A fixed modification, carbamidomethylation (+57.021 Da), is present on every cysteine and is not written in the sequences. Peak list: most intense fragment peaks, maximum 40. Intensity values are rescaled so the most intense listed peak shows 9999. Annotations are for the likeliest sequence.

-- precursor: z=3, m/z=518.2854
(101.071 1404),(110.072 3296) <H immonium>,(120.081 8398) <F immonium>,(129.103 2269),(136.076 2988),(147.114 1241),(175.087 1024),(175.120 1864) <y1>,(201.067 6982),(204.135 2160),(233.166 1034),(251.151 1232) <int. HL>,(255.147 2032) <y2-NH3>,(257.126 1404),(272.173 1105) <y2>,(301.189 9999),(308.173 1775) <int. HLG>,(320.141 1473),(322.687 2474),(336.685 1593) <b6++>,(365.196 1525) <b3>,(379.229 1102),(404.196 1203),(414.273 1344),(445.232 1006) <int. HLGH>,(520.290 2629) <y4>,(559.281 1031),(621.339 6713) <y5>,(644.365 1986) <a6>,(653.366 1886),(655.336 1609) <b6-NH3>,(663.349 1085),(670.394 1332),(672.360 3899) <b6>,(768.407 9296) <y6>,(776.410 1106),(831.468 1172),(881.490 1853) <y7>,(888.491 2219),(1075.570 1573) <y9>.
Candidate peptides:
1) LNHLGHIFTFTPR	99%
PTMs: none | Theoretical neutral mass: 1551.8310 Da | Mass error: +2.1 ppm | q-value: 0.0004 | Taxon: Zalophus californianus | Observed mass: 1551.834 Da | Residues whose order the peaks leave open: L1-H3, G5-H6, F10-T11

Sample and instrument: The sample originates from Zalophus californianus. The digestion used trypsin. The spectra were recorded on Orbitrap Fusion Lumos.